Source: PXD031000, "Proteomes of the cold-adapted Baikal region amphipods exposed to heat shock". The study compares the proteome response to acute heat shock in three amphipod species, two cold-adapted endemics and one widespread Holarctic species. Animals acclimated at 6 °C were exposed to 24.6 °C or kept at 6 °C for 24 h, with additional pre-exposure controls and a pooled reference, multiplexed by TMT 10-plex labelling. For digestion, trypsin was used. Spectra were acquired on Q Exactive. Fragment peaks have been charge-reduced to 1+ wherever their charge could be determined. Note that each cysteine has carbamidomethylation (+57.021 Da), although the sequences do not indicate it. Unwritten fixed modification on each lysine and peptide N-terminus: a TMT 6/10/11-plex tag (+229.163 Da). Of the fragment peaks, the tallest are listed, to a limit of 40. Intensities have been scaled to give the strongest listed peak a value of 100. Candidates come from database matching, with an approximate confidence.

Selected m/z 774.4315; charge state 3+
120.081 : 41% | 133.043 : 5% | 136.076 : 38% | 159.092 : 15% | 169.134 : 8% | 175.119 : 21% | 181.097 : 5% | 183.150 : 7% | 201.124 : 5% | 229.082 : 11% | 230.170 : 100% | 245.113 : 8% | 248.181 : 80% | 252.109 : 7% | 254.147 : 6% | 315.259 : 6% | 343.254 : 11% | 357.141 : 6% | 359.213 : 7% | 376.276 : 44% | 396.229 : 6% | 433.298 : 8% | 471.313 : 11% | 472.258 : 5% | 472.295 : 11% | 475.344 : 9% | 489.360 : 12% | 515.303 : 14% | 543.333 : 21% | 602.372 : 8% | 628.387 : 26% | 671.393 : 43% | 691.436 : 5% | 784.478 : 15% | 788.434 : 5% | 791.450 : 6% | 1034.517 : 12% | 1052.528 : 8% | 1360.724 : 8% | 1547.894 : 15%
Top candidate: ELAQLLPM[Oxidation]EENFLLLFR 0.65; something unlisted 0.35
Matched peaks: 175.12: y(1); 359.21: b(1); 472.30: b(2); 543.33: b(3); 671.39: b(4); 784.48: b(5); 1360.72: y(11)-64; 120.08: imm(F); 230.17: intact tag